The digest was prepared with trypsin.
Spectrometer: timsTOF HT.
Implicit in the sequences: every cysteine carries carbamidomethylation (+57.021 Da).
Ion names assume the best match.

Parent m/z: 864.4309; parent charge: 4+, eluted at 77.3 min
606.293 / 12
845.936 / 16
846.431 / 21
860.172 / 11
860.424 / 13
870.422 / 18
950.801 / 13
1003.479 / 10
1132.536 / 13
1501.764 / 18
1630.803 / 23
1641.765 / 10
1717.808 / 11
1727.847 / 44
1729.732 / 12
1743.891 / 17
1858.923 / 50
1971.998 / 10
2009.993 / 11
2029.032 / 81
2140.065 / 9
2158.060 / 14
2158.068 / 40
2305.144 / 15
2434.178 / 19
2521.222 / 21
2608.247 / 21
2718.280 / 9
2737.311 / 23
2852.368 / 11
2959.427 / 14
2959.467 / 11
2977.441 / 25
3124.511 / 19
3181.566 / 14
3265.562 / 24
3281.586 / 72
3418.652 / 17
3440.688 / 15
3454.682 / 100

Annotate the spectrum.
b6: 606.29
parent-NH3++++: 860.17
parent-NH3++++ 13C: 860.42
b10-H2O: 1003.48
b11-H2O: 1132.54
y14: 1501.76
y15: 1630.80
parent++: 1727.85
y16: 1743.89
y17: 1858.92
y18: 1972.00
y19: 2029.03
y20-H2O: 2140.07
y20: 2158.07
y21: 2305.14
y22: 2434.18
y23: 2521.22
y24: 2608.25
y25-H2O: 2718.28
y27-H2O: 2959.43
y27: 2977.44
y28: 3124.51
y29: 3181.57
y30-NH3: 3265.56
parent: 3454.68

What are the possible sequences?
TATGFQLQSSEFEGLDLEAGHFTEGKEPTTVK (confidence 99%)

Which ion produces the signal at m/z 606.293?
What appears at m/z 606.293 is b6, namely the first 6 residues (TATGFQ), charge 1+.

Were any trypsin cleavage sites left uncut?
Missed cleavages: 1; C-terminal to K26.

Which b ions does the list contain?
b6.